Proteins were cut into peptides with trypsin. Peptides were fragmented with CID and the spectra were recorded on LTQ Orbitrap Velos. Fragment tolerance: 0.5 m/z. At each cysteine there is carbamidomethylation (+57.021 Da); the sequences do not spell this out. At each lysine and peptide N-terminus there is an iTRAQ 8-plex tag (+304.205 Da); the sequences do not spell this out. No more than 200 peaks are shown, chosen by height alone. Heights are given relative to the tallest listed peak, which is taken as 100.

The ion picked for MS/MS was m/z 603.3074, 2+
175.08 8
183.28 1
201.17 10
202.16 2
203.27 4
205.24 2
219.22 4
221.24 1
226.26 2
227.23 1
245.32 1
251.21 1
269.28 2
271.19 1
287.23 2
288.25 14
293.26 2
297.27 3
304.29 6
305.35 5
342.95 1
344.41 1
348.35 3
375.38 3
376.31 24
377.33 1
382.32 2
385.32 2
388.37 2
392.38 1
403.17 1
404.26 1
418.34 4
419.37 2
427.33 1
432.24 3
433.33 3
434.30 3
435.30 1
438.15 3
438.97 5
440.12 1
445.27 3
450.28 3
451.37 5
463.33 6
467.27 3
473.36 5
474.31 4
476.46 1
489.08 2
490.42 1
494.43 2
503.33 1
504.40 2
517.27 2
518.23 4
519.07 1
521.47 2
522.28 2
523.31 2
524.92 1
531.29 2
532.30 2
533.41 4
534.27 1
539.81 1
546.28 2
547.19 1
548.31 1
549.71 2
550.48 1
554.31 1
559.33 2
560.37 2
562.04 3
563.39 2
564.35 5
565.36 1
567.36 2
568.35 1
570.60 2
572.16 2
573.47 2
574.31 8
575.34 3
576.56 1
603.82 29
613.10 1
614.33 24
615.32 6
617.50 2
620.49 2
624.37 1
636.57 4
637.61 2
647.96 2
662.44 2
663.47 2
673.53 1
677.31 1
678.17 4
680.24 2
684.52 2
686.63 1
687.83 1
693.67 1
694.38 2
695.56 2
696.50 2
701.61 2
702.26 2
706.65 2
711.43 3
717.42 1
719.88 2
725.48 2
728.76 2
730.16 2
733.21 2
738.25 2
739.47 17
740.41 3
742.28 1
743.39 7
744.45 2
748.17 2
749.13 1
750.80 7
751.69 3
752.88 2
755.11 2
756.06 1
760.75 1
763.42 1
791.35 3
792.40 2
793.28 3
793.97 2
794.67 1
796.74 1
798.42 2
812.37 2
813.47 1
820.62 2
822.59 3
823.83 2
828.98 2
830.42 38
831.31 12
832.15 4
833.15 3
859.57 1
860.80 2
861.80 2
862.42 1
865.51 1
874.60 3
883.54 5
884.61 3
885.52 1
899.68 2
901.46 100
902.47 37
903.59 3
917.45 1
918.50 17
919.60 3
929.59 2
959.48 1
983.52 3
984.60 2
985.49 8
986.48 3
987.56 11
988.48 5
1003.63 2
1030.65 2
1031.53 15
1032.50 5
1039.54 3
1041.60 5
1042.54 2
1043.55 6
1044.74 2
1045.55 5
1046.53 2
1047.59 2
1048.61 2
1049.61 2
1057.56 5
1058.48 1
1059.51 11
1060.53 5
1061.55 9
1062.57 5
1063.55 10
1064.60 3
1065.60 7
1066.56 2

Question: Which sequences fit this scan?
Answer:
  ASEFYER - confident, 99%

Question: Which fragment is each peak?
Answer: y1 (175.08), y2 (304.29), a1 (348.35), b1 (376.31), b1 M+1 (377.33), b2-H2O (445.27), y3-NH3 (450.28), b2 (463.33), y3 (467.27), a3 (564.35), b3-H2O (574.31), b3-H2O M+1 (575.34), y4 (614.33), y4 M+1 (615.32), b4 (739.47), b4 M+1 (740.41), y5 (743.39), y5 M+1 (744.45), y6-H2O (812.37), y6-H2O M+1 (813.47), y6 (830.42), y6 M+1 (831.31), b6 (1031.53), b6 M+1 (1032.50)

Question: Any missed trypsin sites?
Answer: No missed sites.

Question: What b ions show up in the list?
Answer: b1, b2, b4 and b6.

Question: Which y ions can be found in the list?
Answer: y1, y2, y3, y4, y5 and y6.

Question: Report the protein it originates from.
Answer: G-protein-signaling modulator 1 (Gpsm1, Q9R080, Rattus norvegicus), residues 185 to 191.